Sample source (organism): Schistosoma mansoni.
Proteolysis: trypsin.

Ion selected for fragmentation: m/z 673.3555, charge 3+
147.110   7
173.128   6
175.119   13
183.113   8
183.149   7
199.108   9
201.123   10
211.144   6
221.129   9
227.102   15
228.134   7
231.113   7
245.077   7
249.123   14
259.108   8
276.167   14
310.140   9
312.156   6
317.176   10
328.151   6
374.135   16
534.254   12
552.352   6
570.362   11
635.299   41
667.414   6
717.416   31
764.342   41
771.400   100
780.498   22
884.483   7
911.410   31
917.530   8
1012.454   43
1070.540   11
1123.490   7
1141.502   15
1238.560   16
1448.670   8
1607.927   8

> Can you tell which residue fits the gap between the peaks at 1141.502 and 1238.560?
Here the gap is 97.058, a match for proline (P) with its residue mass of 97.053.

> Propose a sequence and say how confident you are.
1. LNTKLPLPETFETEETR - firm, 99%

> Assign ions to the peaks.
* 1012.454 = y8
* 764.342 = y6
* 635.299 = y5
* 911.410 = y7
* 780.498 = b7
* 1238.560 = y10
* 1141.502 = y9
* 227.102 = int(PE)
* 276.167 = y2
* 249.123 = int(TF)
* 175.119 = y1
* 534.254 = y4
* 570.362 = b5
* 199.108 = int(PE-CO)
* 221.129 = int(TF-CO)
* 310.140 = int(PET-H2O)
* 183.149 = int(LP-CO)
* 231.113 = int(TF-H2O)
* 228.134 = b2
* 1123.490 = y9-H2O
* 211.144 = int(LP)
* 312.156 = b3-NH3
* 552.352 = b5-H2O
* 328.151 = int(PET)
* 667.414 = b6

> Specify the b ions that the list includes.
b2, b5, b6 and b7.

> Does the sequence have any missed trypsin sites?
No cut occurred after K4, so the count is 1.